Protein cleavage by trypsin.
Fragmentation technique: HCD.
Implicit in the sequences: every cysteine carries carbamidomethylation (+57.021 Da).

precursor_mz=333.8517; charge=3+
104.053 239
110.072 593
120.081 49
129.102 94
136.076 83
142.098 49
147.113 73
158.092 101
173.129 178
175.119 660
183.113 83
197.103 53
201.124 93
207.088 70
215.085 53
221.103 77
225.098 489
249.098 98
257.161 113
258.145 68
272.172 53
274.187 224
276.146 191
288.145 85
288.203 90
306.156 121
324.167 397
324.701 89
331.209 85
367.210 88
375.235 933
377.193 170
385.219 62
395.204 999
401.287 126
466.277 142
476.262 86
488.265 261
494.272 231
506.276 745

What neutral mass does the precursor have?
(m/z − 1.00728) × 3 = 998.533 Da.

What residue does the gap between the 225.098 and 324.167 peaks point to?
The residue mass of valine (V) is 99.068, which matches the gap of 99.069.

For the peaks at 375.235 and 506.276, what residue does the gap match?
A gap of 131.041 fits methionine (M), residue mass 131.040.

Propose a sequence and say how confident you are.
  HSVAVMTVR [99%]

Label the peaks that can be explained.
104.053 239 immonium M
110.072 593 immonium H
120.081 49 unassigned
129.102 94 unassigned
136.076 83 unassigned
142.098 49 unassigned
147.113 73 unassigned
158.092 101 y1-17
173.129 178 int. TV-28
175.119 660 y1
183.113 83 int. TV-18
197.103 53 a2
201.124 93 int. TV
207.088 70 b2-18
215.085 53 unassigned
221.103 77 unassigned
225.098 489 b2
249.098 98 unassigned
257.161 113 y2-17
258.145 68 int. SVA
272.172 53 unassigned
274.187 224 y2
276.146 191 unassigned
288.145 85 unassigned
288.203 90 unassigned
306.156 121 b3-18
324.167 397 b3
324.701 89 unassigned
331.209 85 unassigned
367.210 88 a4
375.235 933 y3
377.193 170 b4-18
385.219 62 unassigned
395.204 999 b4
401.287 126 unassigned
466.277 142 a5
476.262 86 b5-18
488.265 261 y4-18
494.272 231 b5
506.276 745 y4

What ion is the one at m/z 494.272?
Ion: b5. m/z: 494.272. Corresponds to the first 5 residues (HSVAV), charge 1+.